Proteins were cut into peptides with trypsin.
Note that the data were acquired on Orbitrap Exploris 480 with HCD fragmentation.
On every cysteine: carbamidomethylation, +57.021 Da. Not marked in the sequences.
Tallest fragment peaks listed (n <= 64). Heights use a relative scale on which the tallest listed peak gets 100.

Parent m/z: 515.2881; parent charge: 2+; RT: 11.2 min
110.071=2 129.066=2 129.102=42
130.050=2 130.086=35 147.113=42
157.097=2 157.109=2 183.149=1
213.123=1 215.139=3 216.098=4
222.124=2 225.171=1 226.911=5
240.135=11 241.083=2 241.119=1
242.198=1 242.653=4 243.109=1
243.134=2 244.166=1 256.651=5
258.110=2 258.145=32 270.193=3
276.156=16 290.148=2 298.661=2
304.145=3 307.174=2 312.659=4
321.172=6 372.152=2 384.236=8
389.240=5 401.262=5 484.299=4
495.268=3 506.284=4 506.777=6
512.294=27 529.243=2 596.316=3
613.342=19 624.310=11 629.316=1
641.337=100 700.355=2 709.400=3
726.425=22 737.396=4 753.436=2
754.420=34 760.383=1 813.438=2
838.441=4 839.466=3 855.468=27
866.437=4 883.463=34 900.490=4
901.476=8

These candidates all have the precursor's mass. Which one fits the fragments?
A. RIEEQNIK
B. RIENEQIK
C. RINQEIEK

C; RINQEIEK. Matched b and y ions per candidate: 4 for A, 4 for B and 12 for C.

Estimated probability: 99%
Peaks accounted for:
mz,ion
129.102,y1-18
130.086,y1-17
147.113,y1
215.139,int. EI-28
242.198,a2
243.109,int. NQ
243.134,int. EI
256.651,b4^2+
258.110,int. QE
258.145,y2-18
270.193,b2
276.156,y2
312.659,b5-17^2+
321.172,b5^2+
372.152,int. NQE
384.236,b3
389.240,y3
484.299,a4
495.268,b4-17
506.284,precursor-18^2+
506.777,precursor-17^2+
512.294,b4
613.342,a5
624.310,b5-17
629.316,y5-17
641.337,b5
726.425,a6
737.396,b6-17
754.420,b6
760.383,y6
855.468,a7
866.437,b7-17
883.463,b7